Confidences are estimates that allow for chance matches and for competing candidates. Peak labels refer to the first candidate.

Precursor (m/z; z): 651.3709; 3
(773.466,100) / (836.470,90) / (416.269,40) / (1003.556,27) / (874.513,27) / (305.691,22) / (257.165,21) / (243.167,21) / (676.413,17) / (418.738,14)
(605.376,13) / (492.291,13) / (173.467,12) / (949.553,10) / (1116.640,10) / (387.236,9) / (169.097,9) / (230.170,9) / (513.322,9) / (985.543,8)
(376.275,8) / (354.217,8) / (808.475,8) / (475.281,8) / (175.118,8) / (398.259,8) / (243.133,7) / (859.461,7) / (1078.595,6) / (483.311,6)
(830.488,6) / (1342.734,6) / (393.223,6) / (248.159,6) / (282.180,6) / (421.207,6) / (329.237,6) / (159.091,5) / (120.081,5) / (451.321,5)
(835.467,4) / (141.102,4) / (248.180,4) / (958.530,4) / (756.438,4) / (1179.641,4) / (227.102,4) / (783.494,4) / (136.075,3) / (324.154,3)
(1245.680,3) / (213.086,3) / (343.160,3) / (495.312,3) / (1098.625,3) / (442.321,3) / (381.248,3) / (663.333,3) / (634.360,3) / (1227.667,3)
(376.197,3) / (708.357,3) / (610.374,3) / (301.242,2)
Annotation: 773.47 y7, 836.47 b6, 416.27 b2, 1003.56 y9, 874.51 y8, 676.41 y6, 605.38 y5, 492.29 y4, 949.55 b7, 1116.64 y10, 387.24 y7++, 169.10 internal-PA, 230.17 cleaved tag, 513.32 b3, 985.54 y9-H2O, 808.48 a6, 175.12 y1, 398.26 b2-H2O, 243.13 internal-EI, 1078.60 b8, 1342.73 y12, 393.22 y3, 282.18 internal-PAI, 421.21 internal-PPPE, 329.24 b1, 120.08 Imm-F, 141.10 internal-PA-CO, 756.44 y7-NH3, 1179.64 b9, 227.10 internal-PE, 324.15 internal-PPE, 1245.68 y11, 495.31 b3-H2O, 1098.63 y10-H2O, 381.25 internal-PAIV, 663.33 internal-PPPEIE, 1227.67 y11-H2O, 376.20 y3-NH3, 610.37 b4, 301.24 a1
Suggested sequence: [+229.1629]-VSPPPEIETPAIVFAR
Match probability: 99%
Calculated monoisotopic mass: 1951.0982 Da; Precursor error: -3.7 ppm; From protein: Altered inheritance of mitochondria protein 21 (CTHT_0042770, G0SAM1); Position in protein: 499-514; Protein's organism: Chaetomium thermophilum

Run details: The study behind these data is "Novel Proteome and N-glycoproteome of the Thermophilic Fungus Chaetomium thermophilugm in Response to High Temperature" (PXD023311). The sample was taken from Thermochaetoides thermophila. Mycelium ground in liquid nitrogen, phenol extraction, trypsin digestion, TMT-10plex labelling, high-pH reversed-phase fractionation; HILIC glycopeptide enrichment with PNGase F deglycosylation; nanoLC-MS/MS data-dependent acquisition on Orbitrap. Sample conditions: strain: CGMCC 3.17990; material: mycelium; medium: CCM medium; time: 3 days growth; temperature: 30, 50 and 55 °C mixed in one TMT set; fraction: 7. Digestion: trypsin. Precursors were fragmented using HCD; instrument: Q Exactive Plus.